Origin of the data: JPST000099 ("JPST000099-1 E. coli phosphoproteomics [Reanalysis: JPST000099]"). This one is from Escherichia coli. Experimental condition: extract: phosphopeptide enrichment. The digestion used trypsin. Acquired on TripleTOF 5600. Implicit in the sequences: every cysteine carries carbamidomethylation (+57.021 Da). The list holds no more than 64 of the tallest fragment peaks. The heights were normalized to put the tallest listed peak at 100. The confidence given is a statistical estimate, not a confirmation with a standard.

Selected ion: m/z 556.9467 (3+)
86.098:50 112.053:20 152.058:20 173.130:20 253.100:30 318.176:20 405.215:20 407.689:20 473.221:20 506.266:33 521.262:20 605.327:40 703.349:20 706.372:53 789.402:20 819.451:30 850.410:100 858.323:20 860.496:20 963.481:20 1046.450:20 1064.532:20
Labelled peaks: y3+ +NGK 318.176 | y4+ +S 405.215 | y5+ +T 506.266 | y6+ +V 605.327 | y7+ +T 706.372 | y8+ +I 819.451 | b8+ 850.410 | b9+ +I 963.481 | b10+ +T 1064.532 | b7-H2O+ 703.349 | L/I immonium 86.098
Plausible peptides:
- EAKGFTSEITVTSNGK: 90%
Elemental formula: C71H117N19O27; Precursor error: -11.0 ppm; Backbone bonds with an ion: 6 of 15; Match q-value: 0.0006; Observed mass: 1667.818 Da; Stretches of unproven order: E1-E8, N14-K16